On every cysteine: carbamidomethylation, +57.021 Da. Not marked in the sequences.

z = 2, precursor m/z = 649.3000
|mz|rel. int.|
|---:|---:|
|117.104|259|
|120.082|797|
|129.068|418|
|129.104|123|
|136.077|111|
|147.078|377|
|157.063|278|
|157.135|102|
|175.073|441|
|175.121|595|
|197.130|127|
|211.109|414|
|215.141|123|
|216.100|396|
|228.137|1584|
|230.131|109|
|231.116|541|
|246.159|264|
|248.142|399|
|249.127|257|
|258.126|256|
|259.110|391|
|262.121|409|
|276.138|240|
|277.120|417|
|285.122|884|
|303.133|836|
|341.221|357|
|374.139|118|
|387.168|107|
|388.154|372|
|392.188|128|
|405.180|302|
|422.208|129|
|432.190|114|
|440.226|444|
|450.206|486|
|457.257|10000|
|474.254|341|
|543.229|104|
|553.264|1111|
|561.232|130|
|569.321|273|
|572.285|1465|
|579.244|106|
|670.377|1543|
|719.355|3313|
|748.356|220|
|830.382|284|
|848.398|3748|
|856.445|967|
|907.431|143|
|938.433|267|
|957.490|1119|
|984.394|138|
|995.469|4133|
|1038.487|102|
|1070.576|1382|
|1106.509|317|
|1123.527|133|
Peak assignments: 175.121 is y1; 246.159 is y2; 457.257 is y4; 572.285 is y5; 719.355 is y6; 848.398 is y7; 995.469 is y8; 1123.527 is y9; 175.073 is b2; 303.133 is b3; 450.206 is b4; 579.244 is b5; 440.226 is y4-17; 830.382 is y7-18; 1106.509 is y9-17; 553.264 is y9-18(2+); 157.063 is b2-18; 285.122 is b3-18; 432.190 is b4-18; 561.232 is b5-18; 147.078 is a2; 422.208 is a4; 216.100 is int SQ; 248.142 is int QF-28; 249.127 is int FE-28; 259.110 is int FE-18; 276.138 is int QF; 277.120 is int FE; 387.168 is int QFE-18; 405.180 is int QFE; 120.082 is imm. F
Putative IDs: {"SSQFEFDPNAR": "99%"}
Formula: C56H80N16O20 | Calculated monoisotopic mass: 1296.5735 Da | Matched intensity: 73% | Source protein: Stromelysin-2 (MMP10, P09238) | Residues: 452-462 | Residues whose order the peaks leave open: P8-N9

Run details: organism=Homo sapiens. The method of fragmentation was HCD.